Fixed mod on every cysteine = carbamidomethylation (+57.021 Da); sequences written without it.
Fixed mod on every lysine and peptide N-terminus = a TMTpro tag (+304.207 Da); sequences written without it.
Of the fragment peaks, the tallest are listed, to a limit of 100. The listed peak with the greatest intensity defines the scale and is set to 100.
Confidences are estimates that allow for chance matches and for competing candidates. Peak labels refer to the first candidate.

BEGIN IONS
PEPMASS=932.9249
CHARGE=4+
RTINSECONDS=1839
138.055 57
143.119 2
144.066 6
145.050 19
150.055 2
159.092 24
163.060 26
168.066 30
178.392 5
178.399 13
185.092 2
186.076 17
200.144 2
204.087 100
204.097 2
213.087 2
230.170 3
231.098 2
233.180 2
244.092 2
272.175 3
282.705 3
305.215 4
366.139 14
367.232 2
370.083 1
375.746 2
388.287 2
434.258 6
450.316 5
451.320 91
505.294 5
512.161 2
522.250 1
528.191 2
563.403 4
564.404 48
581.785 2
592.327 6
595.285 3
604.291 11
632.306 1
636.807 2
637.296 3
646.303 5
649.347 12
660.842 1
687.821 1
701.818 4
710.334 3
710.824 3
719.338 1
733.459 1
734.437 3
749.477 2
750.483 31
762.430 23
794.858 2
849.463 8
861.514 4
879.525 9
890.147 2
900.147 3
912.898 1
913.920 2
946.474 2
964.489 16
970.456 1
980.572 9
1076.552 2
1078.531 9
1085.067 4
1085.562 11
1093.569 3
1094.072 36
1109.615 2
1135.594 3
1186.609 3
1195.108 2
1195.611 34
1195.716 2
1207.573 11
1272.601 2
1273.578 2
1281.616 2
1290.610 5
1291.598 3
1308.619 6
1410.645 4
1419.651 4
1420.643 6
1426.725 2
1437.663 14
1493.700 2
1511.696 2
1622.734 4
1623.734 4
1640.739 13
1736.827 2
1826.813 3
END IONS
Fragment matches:
y1 451.32
y2 564.40
y2++ 282.71
y3 750.48
y3++ 375.75
y4 879.53
y5 980.57
y6 1109.62
b1 434.26
b2 505.29
b3 592.33
b4 649.35
b5 762.43
b6 849.46
b7 964.49
b8 1078.53
b9 1207.57
b10 1308.62
b11 1437.66
b12 1623.73
b13 1736.83
y3-NH3 733.46
y3-NH3++ 367.23
y4-H2O 861.51
y8-H2O++ 660.84
b7-H2O 946.47
b10-H2O 1290.61
b10-NH3 1291.60
b11-H2O 1419.65
b11-NH3 1420.64
a5 734.44
oxonium HexNAc fragment 138.06
oxonium HexNAc fragment 144.07
oxonium HexNAc-2H2O 168.07
oxonium HexNAc-H2O 186.08
oxonium HexNAc 204.09
oxonium HexHexNAc 366.14
oxonium Hex2HexNAc 528.19
Y0++ 1094.07
Y1++ 1195.61
int. ET-H2O 213.09
int. ET 231.10
int. NE 244.09
Imm-W 159.09
cleaved tag 305.22
Peptide candidates:
#1 EASGLSDN(+1540.53)ETEWLK isolated at M+1 - fairly confident, 90%
Molecular formula: C141[13C]14H249N21[15N]4O78
Organism: Saccharomyces cerevisiae

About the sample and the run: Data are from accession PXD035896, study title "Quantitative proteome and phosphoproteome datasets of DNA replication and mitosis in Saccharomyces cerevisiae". Source species: Saccharomyces cerevisiae. The study profiles proteome and phosphoproteome changes during S-phase progression and mitotic arrest in budding yeast. Triplicate cultures were synchronized in G1 with alpha factor and released into fresh medium (harvested at 30 and 40 min, early and late S-phase) or into nocodazole (harvested at 90 min, mitotic arrest). Samples were multiplexed with TMT isobaric tags. Conditions of this sample: strain: W303; material: cells; genotype: wild type; medium: YEPD (yeast extract, peptone, glucose); method: TMT isobaric labelling. Protease for the digest: trypsin. Which fragmentation method? HCD.